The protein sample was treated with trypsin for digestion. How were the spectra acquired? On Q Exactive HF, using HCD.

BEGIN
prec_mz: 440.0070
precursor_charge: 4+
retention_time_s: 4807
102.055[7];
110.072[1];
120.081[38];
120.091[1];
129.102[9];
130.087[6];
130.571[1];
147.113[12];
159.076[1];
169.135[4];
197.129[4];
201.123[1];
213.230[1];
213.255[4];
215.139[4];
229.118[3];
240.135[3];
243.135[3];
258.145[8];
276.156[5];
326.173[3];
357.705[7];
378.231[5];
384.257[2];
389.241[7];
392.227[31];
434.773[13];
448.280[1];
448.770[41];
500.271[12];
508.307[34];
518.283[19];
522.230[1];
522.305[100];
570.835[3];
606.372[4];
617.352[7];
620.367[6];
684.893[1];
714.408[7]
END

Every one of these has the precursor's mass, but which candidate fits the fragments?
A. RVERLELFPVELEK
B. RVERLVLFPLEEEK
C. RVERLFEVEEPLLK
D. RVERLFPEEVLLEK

RVERLELFPVELEK, labeled A.

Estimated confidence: 99%
Annotation: {"immonium E": 102.055, "b2-NH3++": 120.081, "y1-H2O": 129.102, "y1-NH3": 130.087, "y1": 147.113, "int(PV-CO)": 169.135, "int(PV)": 197.129, "int(VE-CO)": 201.123, "int(LE-CO)": 215.139, "int(VE)": 229.118, "int(LE)": 243.135, "y2-H2O": 258.145, "y2": 276.156, "int(PVE)": 326.173, "y6++": 357.705, "y3": 389.241, "b6++": 392.227, "b7++": 448.770, "y4-H2O": 500.271, "y4": 518.283, "b8++": 522.305, "b9++": 570.835, "y5": 617.352, "b10++": 620.367, "b11++": 684.893, "y6": 714.408}